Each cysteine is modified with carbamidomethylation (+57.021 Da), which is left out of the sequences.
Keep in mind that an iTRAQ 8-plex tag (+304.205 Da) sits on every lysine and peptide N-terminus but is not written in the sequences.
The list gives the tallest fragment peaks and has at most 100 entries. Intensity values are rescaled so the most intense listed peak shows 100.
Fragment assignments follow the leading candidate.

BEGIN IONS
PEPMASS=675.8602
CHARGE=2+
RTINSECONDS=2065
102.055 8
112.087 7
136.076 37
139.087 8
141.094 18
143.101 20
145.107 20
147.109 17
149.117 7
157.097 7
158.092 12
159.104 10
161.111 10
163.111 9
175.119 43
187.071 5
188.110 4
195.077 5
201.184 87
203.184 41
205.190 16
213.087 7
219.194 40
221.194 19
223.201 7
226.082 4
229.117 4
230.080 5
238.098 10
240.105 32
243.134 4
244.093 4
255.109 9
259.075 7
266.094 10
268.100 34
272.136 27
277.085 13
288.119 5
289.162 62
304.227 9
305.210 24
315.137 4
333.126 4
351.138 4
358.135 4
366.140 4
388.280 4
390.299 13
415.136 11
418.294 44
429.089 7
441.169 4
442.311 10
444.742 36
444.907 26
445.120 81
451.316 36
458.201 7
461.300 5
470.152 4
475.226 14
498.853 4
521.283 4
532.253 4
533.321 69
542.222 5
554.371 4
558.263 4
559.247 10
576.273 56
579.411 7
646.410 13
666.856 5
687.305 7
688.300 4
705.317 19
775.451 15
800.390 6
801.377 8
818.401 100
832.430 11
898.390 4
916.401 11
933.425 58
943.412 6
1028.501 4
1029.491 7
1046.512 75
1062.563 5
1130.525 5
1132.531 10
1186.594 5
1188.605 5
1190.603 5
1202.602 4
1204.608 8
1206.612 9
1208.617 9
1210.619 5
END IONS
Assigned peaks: Imm-E at 102.06 | Imm-R-NH3 at 112.09 | y1-NH3 at 158.09 | y1 at 175.12 | y2-NH3 at 272.14 | internal-ETG at 288.12 | y2 at 289.16 | whole tag at 305.21 | a1 at 390.30 | b1 at 418.29 | y4-NH3 at 458.20 | y4 at 475.23 | b2 at 533.32 | y5-H2O at 558.26 | y5-NH3 at 559.25 | y5 at 576.27 | b3 at 646.41 | p-H2O 2+ at 666.86 | y6-H2O at 687.31 | y6-H2O isotope at 688.30 | y6 at 705.32 | b4 at 775.45 | y7-H2O at 800.39 | y7-NH3 at 801.38 | y7 at 818.40 | y8-NH3 at 916.40 | y8 at 933.43 | b7 at 1062.56
Possible sequences:
- IDLETGENR [confident, 99%]
Mods: only the fixed ones
Calculated mass: 1349.7094 Da
Error: -2.6 ppm
Share of listed intensity explained: 40%
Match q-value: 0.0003
Order taken from the database: G6-E7

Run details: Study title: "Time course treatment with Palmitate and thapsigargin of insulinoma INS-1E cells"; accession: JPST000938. Derived from Rattus rattus. The sample: material: INS-1E insulinoma cells; strain: INS-1E. enzyme=trypsin. The peptide ions were fragmented by HCD; the mass spectrometer was LTQ Orbitrap Velos.